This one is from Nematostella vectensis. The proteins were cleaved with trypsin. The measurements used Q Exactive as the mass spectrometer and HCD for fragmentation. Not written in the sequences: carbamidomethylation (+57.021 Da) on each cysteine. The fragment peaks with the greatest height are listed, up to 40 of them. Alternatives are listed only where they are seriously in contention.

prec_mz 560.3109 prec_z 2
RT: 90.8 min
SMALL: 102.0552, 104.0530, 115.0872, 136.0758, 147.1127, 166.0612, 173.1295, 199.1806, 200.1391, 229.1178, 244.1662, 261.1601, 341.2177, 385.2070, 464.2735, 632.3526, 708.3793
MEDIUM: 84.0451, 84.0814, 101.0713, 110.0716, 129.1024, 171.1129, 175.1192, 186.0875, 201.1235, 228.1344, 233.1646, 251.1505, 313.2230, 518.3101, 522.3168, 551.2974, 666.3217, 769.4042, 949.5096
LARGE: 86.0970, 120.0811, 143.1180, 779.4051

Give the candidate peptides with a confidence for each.
* GIGILDVNYR - 99%

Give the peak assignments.
86.0970 (L/I immonium) | 143.1180 (a2) | 779.4051 (y6) | 228.1344 (b3) | 171.1129 (b2) | 175.1192 (y1) | 551.2974 (y4) | 949.5096 (y8) | 666.3217 (y5) | 313.2230 (a4) | 201.1235 (internal-LD-CO) | 136.0758 (Y immonium) | 341.2177 (b4) | 229.1178 (internal-LD) | 200.1391 (a3)

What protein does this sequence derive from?
Peptidase S9 prolyl oligopeptidase catalytic domain-containing protein (NEMVEDRAFT_v1g163628, A7RWV1), residues 446 to 455.

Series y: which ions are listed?
y1, y4, y5, y6 and y8.